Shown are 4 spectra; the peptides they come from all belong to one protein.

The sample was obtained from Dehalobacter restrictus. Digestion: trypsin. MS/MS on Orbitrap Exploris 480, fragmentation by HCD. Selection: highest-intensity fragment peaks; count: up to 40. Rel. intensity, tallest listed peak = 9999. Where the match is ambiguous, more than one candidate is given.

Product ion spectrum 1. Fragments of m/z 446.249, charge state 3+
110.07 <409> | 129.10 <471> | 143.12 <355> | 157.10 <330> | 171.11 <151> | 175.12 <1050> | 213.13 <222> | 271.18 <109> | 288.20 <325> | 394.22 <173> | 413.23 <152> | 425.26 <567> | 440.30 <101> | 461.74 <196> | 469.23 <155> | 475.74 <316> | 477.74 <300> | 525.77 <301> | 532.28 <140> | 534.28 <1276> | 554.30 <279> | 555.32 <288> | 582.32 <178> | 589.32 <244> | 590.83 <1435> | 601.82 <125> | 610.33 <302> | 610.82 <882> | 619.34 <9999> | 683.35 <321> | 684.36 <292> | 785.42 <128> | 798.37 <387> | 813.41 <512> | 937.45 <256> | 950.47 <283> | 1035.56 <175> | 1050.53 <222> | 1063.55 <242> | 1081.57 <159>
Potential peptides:
- VGIIRDEEHLR	99%
What each peak is: y1 at 175.12, y2 at 288.20, y3 at 425.26, y3²⁺ at 213.13, y4 at 554.30, y5 at 683.35, y6 at 798.37, y7²⁺ at 477.74, y8²⁺ at 534.28, y9²⁺ at 590.83, y9³⁺ at 394.22, y10²⁺ at 619.34, y10³⁺ at 413.23, b2 at 157.10, y2-NH3 at 271.18, y7-NH3 at 937.45, y7-NH3²⁺ at 469.23, y8-NH3 at 1050.53, y8-NH3²⁺ at 525.77, y9-NH3²⁺ at 582.32, y10-H2O²⁺ at 610.33, y10-NH3²⁺ at 610.82, a2 at 129.10, GI-CO internal at 143.12, GI internal at 171.11, GIIR internal at 440.30, immonium H at 110.07

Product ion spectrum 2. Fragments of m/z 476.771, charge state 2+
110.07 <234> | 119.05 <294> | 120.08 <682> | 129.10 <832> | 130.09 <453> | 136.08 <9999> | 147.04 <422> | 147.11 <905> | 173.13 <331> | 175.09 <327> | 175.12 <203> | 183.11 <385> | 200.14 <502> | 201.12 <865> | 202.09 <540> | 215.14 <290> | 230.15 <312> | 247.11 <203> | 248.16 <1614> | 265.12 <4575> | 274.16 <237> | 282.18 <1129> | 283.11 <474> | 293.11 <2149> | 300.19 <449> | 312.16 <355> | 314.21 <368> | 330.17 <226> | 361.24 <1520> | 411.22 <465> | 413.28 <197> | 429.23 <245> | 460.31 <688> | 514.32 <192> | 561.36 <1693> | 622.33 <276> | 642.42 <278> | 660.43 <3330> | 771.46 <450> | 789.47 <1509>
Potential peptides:
- YEVTVLTK	99%
What each peak is: y1 at 147.11, y2 at 248.16, y3 at 361.24, y4 at 460.31, y5 at 561.36, y6 at 660.43, y7 at 789.47, b2 at 293.11, y1-H2O at 129.10, y1-NH3 at 130.09, y2-H2O at 230.15, y6-H2O at 642.42, y7-H2O at 771.46, a2 at 265.12, VT-CO internal at 173.13, VT-H2O internal at 183.11, VT internal at 201.12, LT internal at 215.14, VTV-H2O internal at 282.18, VTV internal at 300.19, EVT-H2O internal at 312.16, TVL internal at 314.21, EVT internal at 330.17, VTVL internal at 413.28, EVTV internal at 429.23, immonium Y at 136.08

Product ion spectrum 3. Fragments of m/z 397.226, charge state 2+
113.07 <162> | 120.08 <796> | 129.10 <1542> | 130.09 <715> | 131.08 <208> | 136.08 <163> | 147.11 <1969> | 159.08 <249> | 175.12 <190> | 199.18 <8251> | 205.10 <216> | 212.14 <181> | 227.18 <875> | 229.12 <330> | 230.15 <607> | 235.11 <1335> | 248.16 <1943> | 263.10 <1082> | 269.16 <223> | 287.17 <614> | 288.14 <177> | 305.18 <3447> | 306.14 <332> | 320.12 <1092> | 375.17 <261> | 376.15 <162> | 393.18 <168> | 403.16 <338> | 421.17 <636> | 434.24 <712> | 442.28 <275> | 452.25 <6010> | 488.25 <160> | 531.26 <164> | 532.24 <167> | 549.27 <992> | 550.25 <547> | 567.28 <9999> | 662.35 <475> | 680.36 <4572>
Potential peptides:
- LIDFGTK	99%
What each peak is: y1 at 147.11, y2 at 248.16, y3 at 305.18, y4 at 452.25, y5 at 567.28, y6 at 680.36, b2 at 227.18, y1-H2O at 129.10, y1-NH3 at 130.09, y2-H2O at 230.15, y3-H2O at 287.17, y4-H2O at 434.24, y5-H2O at 549.27, y5-NH3 at 550.25, y6-H2O at 662.35, a2 at 199.18, GT-CO internal at 131.08, GT internal at 159.08, FG internal at 205.10, ID internal at 229.12, DF-CO internal at 235.11, DF internal at 263.10, FGT-H2O internal at 288.14, FGT internal at 306.14, DFG internal at 320.12, DFGT internal at 421.17, immonium F at 120.08

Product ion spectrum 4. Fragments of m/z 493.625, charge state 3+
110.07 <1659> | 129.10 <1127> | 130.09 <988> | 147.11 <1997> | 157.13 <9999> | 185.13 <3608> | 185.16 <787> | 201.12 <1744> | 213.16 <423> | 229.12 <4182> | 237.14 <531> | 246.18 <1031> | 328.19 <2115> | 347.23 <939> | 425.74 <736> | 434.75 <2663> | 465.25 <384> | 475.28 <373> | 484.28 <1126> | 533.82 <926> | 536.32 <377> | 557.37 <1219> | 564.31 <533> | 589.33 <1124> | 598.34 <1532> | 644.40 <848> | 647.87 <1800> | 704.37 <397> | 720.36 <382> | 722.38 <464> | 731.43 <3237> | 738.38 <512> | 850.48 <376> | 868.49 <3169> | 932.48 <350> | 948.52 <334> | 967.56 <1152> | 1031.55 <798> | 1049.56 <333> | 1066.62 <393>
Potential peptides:
- ALVEVVHSSPITVK	99%
What each peak is: y1 at 147.11, y2 at 246.18, y3 at 347.23, y5 at 557.37, y6 at 644.40, y7 at 731.43, y8 at 868.49, y8²⁺ at 434.75, y9 at 967.56, y9²⁺ at 484.28, y10 at 1066.62, y10²⁺ at 533.82, y11²⁺ at 598.34, y12²⁺ at 647.87, b2 at 185.13, y1-H2O at 129.10, y1-NH3 at 130.09, y8-H2O at 850.48, y8-H2O²⁺ at 425.74, y9-H2O²⁺ at 475.28, y11-H2O²⁺ at 589.33, a2 at 157.13, LV-CO internal at 185.16, TV internal at 201.12, LV internal at 213.16, VE internal at 229.12, VH internal at 237.14, VEV internal at 328.19, EVVH internal at 465.25, immonium H at 110.07

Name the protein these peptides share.
L-aspartate oxidase (nadB, A0A857DDT2).

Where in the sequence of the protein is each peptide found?
YEVTVLTK (42-49), LIDFGTK (108-114), ALVEVVHSSPITVK (150-163), VGIIRDEEHLR (449-459).

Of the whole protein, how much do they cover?
The sequence coverage is 40 of 537 residues, equal to 7%.